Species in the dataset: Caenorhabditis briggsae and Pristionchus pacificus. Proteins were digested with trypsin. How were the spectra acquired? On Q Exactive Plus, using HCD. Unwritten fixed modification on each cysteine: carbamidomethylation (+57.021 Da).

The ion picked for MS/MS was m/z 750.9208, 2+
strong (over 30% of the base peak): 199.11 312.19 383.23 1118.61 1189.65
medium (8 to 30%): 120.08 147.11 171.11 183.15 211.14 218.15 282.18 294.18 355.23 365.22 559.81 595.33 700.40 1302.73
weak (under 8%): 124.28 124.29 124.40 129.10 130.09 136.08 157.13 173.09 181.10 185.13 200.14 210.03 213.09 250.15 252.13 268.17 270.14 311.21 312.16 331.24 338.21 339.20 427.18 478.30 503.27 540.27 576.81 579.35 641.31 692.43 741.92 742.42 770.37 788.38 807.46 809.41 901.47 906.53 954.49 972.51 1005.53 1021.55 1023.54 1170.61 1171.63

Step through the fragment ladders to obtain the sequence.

With a charge of 2+, the precursor at m/z 750.9208 amounts to 1499.827 Da as a neutral molecule.

y series | from C-terminus | start H2O + H+ (19.018):
y1 147.11: +128.09 = K
y2 218.15: +71.04 = A
y3 331.24: +113.09 = L/I
y4 478.30: +147.06 = F
y5 579.35: +101.05 = T
y6 692.43: +113.08 = L/I
y7 807.46: +115.03 = D
y8 906.53: +99.07 = V
y9 1021.55: +115.02 = D
y10 1118.61: +97.06 = P
y11 1189.65: +71.04 = A
y12 1302.73: +113.08 = L/I
Last y ion to MH+: 198.10 = a gap consistent with P + T

Take a proton (1.007) as the start and read the b series from the N-terminus:
b2 199.11: +198.10 = a gap consistent with P + T
b3 312.19: +113.08 = L/I
b4 383.23: +71.04 = A
b ion 809.41: +426.18 = a gap that this step does not resolve
b ion 1023.54: +214.13 = a gap consistent with L/I + T
b ion 1170.61: +147.07 = F
(MH+ - H2O) less the final b ion: 312.21 = perhaps R + R

These steps get as far as <gap 198.10>LAPDVDLTFLAK, leaving the gaps open. L is written for L/I.

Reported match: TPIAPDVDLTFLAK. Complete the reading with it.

TP accounts for the 198.10 gap (calc. 198.100).
Calculated mass 1499.824 Da; observed 1499.827 Da.

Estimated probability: 99%
Assigned peaks: [(147.11, "y1"), (218.15, "y2"), (331.24, "y3"), (478.30, "y4"), (579.35, "y5"), (692.43, "y6"), (807.46, "y7"), (906.53, "y8"), (1021.55, "y9"), (1118.61, "y10"), (559.81, "y10(2+)"), (1189.65, "y11"), (595.33, "y11(2+)"), (1302.73, "y12"), (700.40, "y13(2+)"), (199.11, "b2"), (312.19, "b3"), (383.23, "b4"), (809.41, "b8"), (1023.54, "b10"), (1170.61, "b11"), (129.10, "y1-H2O"), (130.09, "y1-NH3"), (200.14, "y2-H2O"), (1171.63, "y11-H2O"), (181.10, "b2-H2O"), (294.18, "b3-H2O"), (365.22, "b4-H2O"), (1005.53, "b10-H2O"), (171.11, "a2"), (355.23, "a4"), (741.92, "p-H2O(2+)"), (157.13, "int(IA-CO)"), (183.15, "int(PI-CO)"), (185.13, "int(IA)"), (211.14, "int(PI)"), (213.09, "int(PD)"), (282.18, "int(PIA)"), (312.16, "int(PDV)"), (427.18, "int(PDVD)"), (540.27, "int(PDVDL)"), (641.31, "int(PDVDLT)"), (120.08, "immonium F"), (742.42, "p-H2O(2+) isotope")]